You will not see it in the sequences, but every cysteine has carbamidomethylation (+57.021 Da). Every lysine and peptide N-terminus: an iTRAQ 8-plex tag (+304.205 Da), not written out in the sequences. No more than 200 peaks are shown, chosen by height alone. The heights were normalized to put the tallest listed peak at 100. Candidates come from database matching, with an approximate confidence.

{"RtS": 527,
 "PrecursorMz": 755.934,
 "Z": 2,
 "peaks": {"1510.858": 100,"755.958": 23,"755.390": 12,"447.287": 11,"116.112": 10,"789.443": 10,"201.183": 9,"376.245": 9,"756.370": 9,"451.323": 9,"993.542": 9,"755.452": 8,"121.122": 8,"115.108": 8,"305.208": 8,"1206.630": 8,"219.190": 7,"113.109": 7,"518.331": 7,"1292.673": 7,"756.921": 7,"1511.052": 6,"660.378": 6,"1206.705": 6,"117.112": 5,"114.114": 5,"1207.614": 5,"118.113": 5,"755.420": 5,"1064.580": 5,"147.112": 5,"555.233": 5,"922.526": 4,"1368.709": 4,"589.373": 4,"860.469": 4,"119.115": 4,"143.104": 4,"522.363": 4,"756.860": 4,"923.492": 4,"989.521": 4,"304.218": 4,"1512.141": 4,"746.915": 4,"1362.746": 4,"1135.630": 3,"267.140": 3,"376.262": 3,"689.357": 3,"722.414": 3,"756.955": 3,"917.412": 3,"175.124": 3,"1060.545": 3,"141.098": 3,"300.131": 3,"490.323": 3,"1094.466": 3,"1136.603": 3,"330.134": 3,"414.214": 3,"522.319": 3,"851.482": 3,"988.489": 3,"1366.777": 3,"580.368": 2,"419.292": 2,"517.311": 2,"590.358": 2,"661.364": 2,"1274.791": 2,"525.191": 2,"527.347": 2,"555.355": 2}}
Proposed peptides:
* AAAAAEAEAK	confident, 99%
Intensity explained: 31%
Explained peaks:
113.109 tag reporter
114.114 tag reporter
115.108 tag reporter
116.112 tag reporter
117.112 tag reporter
118.113 tag reporter
119.115 tag reporter
121.122 tag reporter
376.245 b1
419.292 a2
447.287 b2
451.323 y1
490.323 a3
518.331 b3
522.363 y2
589.373 b4
789.443 b6
851.482 y5
860.469 b7
922.526 y6
989.521 b8
993.542 y7
1060.545 b9
1064.580 y8
1135.630 y9

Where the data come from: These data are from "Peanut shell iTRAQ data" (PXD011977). The sample comes from Arachis hypogaea. Experimental condition: run type: fraction series; material: shell; extract: high-pH reversed-phase peptide fraction; itraq channels: mixed treatment conditions. The enzyme used for digestion was trypsin. The measurements were made on TripleTOF 5600.